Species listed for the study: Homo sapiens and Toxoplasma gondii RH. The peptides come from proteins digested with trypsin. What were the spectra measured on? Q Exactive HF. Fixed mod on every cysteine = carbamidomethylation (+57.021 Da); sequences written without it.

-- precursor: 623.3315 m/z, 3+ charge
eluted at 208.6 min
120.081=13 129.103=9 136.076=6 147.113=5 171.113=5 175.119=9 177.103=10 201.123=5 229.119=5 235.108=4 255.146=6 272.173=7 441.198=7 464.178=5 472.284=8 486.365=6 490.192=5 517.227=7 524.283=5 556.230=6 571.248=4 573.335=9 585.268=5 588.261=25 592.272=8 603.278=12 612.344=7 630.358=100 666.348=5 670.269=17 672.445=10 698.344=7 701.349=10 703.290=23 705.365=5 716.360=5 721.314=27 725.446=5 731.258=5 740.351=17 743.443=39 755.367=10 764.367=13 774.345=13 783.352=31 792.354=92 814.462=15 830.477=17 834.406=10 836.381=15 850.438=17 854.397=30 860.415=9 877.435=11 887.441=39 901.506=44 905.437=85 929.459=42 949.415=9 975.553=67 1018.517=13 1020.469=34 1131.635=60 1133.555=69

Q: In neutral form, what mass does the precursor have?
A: 1866.973 Da, calculated as (m/z − 1.00728) × 3.

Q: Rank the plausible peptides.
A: NPVEDDLALSALGTSLPR 0.98

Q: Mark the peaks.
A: {"y1": 175.119, "y2-NH3": 255.146, "y2": 272.173, "internal-PVED": 441.198, "y4": 472.284, "internal-PVEDD": 556.230, "y5": 573.335, "y6-H2O": 612.344, "y6": 630.358, "b6": 670.269, "y7": 743.443, "b7": 783.352, "b8-H2O": 836.381, "b8": 854.397, "y9": 901.506}

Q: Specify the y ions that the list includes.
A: y1, y2, y4, y5, y6, y7 and y9.